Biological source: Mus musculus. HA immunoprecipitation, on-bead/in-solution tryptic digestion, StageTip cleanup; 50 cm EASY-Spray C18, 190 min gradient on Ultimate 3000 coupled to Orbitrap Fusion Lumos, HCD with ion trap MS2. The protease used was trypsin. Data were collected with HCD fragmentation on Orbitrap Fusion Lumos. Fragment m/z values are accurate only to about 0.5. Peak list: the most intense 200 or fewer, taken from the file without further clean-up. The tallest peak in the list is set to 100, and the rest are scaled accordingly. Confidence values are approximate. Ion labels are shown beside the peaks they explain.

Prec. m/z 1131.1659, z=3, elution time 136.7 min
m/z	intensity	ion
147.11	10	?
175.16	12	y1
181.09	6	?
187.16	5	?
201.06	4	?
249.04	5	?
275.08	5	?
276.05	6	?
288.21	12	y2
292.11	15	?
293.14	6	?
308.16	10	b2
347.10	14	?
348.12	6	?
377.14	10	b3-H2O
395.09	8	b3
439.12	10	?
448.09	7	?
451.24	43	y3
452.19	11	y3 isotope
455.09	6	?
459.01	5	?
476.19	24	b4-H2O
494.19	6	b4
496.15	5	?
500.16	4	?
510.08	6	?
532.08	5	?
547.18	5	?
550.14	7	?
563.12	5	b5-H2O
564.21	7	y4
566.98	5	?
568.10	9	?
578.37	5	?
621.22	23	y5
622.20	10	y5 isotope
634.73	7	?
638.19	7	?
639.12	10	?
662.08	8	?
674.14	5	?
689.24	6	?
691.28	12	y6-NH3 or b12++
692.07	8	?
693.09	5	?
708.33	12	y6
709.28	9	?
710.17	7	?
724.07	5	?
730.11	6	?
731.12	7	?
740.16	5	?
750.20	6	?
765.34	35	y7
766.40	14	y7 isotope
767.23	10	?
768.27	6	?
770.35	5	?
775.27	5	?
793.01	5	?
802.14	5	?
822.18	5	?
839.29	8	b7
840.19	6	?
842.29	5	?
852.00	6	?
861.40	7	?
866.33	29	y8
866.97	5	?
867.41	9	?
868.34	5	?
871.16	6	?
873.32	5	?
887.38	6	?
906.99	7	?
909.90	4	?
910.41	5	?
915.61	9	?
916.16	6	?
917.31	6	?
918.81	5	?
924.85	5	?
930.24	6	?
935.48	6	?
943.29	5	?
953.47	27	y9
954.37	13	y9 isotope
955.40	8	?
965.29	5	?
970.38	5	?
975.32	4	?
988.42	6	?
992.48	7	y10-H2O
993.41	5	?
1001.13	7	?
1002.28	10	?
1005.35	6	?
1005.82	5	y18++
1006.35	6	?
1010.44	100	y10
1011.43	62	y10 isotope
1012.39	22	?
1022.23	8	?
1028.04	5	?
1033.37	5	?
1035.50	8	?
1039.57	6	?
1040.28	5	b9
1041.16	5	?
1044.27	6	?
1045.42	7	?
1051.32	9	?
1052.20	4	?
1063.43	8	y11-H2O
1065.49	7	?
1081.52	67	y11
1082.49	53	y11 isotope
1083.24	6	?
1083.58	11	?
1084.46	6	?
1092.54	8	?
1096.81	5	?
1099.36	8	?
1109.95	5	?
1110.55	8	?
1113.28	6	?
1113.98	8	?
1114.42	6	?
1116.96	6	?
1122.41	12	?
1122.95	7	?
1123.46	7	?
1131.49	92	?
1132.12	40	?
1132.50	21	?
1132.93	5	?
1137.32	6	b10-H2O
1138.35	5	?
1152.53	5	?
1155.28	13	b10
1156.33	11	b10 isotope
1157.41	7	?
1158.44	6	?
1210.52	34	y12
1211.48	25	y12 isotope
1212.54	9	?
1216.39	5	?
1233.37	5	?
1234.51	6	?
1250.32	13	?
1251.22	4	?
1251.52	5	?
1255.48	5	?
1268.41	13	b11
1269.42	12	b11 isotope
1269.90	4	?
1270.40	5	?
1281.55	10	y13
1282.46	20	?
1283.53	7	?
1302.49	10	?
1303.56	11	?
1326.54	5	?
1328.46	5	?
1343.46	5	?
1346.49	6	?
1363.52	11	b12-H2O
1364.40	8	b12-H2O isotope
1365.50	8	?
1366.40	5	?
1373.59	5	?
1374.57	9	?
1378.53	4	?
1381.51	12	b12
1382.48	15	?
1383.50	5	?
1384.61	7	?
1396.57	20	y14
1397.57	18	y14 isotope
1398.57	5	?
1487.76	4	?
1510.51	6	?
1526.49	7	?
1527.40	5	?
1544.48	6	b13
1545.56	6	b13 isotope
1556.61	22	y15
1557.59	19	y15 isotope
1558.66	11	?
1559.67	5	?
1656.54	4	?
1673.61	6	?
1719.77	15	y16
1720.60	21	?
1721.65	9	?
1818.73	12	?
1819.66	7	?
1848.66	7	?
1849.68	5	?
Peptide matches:
1. FC(+57.02)SVSEESNDLLYQYC(+57.02)DAEAGSTGSGIYLR	0.99
PTMs: carbamidomethylation on C2 and carbamidomethylation on C16 | Elemental formula: C144H215N37O54S2 | Matched intensity: 44% | Backbone bonds with an ion: 25 of 29 | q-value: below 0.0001 | Organism: Mus musculus | Residues the ladder does not order: F1-C2, S5-E7, S8-N9